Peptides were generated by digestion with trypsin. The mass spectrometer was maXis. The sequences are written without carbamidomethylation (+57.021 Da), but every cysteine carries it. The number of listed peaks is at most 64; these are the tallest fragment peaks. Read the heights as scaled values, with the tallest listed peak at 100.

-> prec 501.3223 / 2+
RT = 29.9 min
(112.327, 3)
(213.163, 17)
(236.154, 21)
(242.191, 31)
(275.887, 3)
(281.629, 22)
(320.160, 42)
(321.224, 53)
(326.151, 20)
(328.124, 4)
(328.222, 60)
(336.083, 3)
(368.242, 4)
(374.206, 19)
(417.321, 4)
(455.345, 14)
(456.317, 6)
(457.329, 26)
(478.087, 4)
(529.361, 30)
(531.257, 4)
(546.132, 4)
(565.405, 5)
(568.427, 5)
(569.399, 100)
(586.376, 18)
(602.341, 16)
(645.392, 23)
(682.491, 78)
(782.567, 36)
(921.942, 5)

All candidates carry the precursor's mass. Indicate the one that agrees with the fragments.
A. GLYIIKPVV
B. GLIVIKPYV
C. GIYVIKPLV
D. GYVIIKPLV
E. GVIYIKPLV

Choice D, GYVIIKPLV. The counts of b and y ions that match are 0 for A, 0 for B, 3 for C, 5 for D and 3 for E.

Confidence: high
Peak identities:
y3 328.22
y4 456.32
y5 569.40
y6 682.49
b3 320.16